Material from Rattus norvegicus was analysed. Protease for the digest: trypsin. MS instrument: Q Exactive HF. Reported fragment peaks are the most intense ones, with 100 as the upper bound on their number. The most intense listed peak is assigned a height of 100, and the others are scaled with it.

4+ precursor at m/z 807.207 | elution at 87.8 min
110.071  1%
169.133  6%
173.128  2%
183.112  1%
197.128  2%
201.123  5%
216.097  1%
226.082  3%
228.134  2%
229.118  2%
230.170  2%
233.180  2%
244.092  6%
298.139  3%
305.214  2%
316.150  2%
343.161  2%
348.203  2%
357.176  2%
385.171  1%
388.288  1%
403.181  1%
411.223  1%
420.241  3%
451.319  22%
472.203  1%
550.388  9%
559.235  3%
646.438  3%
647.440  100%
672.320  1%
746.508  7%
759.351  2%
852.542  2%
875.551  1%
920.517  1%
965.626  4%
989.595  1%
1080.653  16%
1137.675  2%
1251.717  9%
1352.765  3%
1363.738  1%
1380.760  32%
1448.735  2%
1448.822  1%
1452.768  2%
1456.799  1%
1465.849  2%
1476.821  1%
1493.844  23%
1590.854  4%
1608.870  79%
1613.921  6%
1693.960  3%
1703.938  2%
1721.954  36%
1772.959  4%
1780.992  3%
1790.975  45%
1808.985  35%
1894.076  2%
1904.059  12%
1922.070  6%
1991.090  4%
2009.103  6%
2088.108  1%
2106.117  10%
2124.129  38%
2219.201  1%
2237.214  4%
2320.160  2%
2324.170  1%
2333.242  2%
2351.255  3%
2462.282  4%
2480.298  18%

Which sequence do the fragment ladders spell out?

For precursor m/z 807.207 and charge 4+: neutral mass 3224.799 Da.

y fragments, read from the C-terminus, starting with one water and one proton (19.018):
y1 451.319: +432.301 = K(+304.21)
y2 550.388: +99.069 = V
y3 647.440: +97.052 = P
y4 746.508: +99.068 = V
y5 875.551: +129.043 = E
y6 989.595: +114.044 = N
From the end of the y ladder to the whole peptide (MH+): 2236.21 = residues not identified by this step

b series, read from the N-terminus, starting from a proton (1.007):
b1 420.241: +419.234 = D with the terminal +304.21
b2 852.542: +432.301 = K(+304.21)
b3 965.626: +113.084 = L/I
b4 1080.653: +115.027 = D
b5 1137.675: +57.022 = G
b6 1251.717: +114.042 = N
b7 1380.760: +129.043 = E
b8 1493.844: +113.084 = L/I
b9 1608.870: +115.026 = D
b10 1721.954: +113.084 = L/I
b11 1808.985: +87.031 = S
b12 1922.070: +113.085 = L/I
b13 2009.103: +87.033 = S
b14 2124.129: +115.026 = D
b15 2237.214: +113.085 = L/I
b16 2351.255: +114.041 = N
b17 2480.298: +129.043 = E

The match is the peptide [TMTpro]-DK[TMTpro]LDGNELDLSLSDLNEVPVK[TMTpro]. Its calculated mass is 3224.796 Da. The ladders do not distinguish L from I.

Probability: 99%
Peak annotations: {"169.13": "VP-CO internal", "173.13": "LS-CO internal", "183.11": "LS-H2O internal", "197.13": "VP internal", "201.12": "LS internal", "216.10": "NE-CO internal", "226.08": "NE-H2O internal", "228.13": "LN internal", "229.12": "LD internal", "244.09": "NE internal", "298.14": "DLS-H2O internal", "305.21": "whole tag", "316.15": "DLS internal", "343.16": "DLN internal", "357.18": "NEL internal", "403.18": "SLSD internal", "420.24": "b1", "451.32": "y1", "472.20": "NELD internal", "550.39": "y2", "647.44": "y3", "746.51": "y4", "852.54": "b2", "875.55": "y5", "965.63": "b3", "989.60": "y6", "1080.65": "b4", "1137.68": "b5", "1251.72": "b6", "1352.77": "a7", "1363.74": "b7-NH3", "1380.76": "b7", "1465.85": "a8", "1476.82": "b8-NH3", "1493.84": "b8", "1590.85": "b9-H2O", "1608.87": "b9", "1693.96": "a10", "1703.94": "b10-H2O", "1721.95": "b10", "1780.99": "a11", "1790.98": "b11-H2O", "1808.99": "b11", "1894.08": "a12", "1904.06": "b12-H2O", "1922.07": "b12", "1991.09": "b13-H2O", "2009.10": "b13", "2106.12": "b14-H2O", "2124.13": "b14", "2219.20": "b15-H2O", "2237.21": "b15", "2333.24": "b16-H2O", "2351.26": "b16", "2462.28": "b17-H2O", "2480.30": "b17"}